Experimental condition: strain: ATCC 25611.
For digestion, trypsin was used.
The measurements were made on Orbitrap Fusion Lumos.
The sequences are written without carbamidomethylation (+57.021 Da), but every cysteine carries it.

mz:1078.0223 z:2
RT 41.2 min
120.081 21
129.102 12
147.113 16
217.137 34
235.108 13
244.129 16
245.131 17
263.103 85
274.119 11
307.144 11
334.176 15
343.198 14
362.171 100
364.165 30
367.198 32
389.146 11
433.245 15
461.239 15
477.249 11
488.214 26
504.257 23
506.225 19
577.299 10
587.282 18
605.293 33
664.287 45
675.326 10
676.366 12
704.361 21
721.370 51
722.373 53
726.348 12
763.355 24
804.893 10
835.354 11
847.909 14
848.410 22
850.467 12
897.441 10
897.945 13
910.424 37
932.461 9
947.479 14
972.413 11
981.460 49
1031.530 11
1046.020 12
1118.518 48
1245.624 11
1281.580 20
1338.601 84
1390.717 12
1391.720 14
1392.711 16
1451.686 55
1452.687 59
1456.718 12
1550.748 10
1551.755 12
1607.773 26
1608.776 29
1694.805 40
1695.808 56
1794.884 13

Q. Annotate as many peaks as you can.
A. immonium F (120.081), y1-18 (129.102), y1 (147.113), a2 (235.108), int. VSG (244.129), b2 (263.103), a3 (334.176), int. VVSG (343.198), b3 (362.171), y3 (367.198), a4 (433.245), b4 (461.239), y4 (504.257), a6 (577.299), b6-18 (587.282), b6 (605.293), y5 (664.287), a7 (676.366), b7 (704.361), y12^2 (726.348), y6 (763.355), y15^2 (847.909), y15^2 13C (848.410), y16^2 (897.441), y16^2 13C (897.945), y7 (910.424), y8 (981.460), y9 (1118.518), b12 (1245.624), y10 (1281.580), y11 (1338.601), y12 (1451.686), y12 13C (1452.687), y13 (1550.748), y13 13C (1551.755), y14 (1607.773), y14 13C (1608.776), y15 (1694.805), y15 13C (1695.808)

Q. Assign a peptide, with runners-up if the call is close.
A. FDVVSGVIGYHAFVCHGYK
Match probability: 99%

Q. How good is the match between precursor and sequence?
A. We calculate m/z 1078.0251, so the error is -2.6 ppm.

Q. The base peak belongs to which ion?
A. The signal at m/z 362.171 is annotated b3: the first 3 residues (FDV), charge 1+.

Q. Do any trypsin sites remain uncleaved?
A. There are none.

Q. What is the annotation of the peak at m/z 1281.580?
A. m/z: 1281.580 | Ion: y10 | Description: the last 10 residues (YHAFVCHGYK), charge 1+